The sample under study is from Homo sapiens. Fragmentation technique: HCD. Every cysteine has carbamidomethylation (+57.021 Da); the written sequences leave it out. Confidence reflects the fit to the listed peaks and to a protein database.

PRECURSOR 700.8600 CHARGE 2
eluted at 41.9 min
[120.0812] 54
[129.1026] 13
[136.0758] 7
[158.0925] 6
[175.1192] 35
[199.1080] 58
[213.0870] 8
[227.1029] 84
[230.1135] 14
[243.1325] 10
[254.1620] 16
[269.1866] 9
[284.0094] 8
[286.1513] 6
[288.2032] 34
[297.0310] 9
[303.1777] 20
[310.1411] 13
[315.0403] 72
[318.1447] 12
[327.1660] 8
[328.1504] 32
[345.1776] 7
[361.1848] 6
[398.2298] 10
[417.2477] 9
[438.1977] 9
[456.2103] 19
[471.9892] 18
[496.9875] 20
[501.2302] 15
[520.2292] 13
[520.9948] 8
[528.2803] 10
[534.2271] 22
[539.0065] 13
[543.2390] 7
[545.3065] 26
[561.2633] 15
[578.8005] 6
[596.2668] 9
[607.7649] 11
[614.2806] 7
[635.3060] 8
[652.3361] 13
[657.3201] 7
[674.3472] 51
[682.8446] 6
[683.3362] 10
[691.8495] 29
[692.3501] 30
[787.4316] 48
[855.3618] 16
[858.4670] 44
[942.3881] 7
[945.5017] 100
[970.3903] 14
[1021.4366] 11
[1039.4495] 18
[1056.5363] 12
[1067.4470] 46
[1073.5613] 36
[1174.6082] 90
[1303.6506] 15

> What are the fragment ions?
158.0925 y1-NH3
175.1192 y1
199.1080 a2
227.1029 b2
230.1135 int(TQ)
243.1325 int(IE)
288.2032 y2
310.1411 b3-H2O
328.1504 b3
417.2477 y3
438.1977 b4-H2O
456.2103 b4
528.2803 y4-NH3
543.2390 b5
545.3065 y4
578.8005 y10-H2O++
596.2668 b6-H2O
614.2806 b6
657.3201 y5-NH3
674.3472 y5
691.8495 prec-H2O++
692.3501 prec-H2O++ 13C
787.4316 y6
858.4670 y7
945.5017 y8
1056.5363 y9-NH3
1073.5613 y9
1174.6082 y10
1303.6506 y11

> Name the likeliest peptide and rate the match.
1) PETQSAIEQEIR, 90%

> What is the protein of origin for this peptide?
ATP-dependent zinc metalloprotease YME1L1 (YME1L1, Q96TA2), residues 711 to 722.

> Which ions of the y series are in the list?
y1, y2, y3, y4, y5, y6, y7, y8, y9, y10 and y11.

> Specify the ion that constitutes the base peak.
m/z 945.5017, ion y8, the last 8 residues (SAIEQEIR), charge 1+.

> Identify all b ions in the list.
b2, b3, b4, b5 and b6.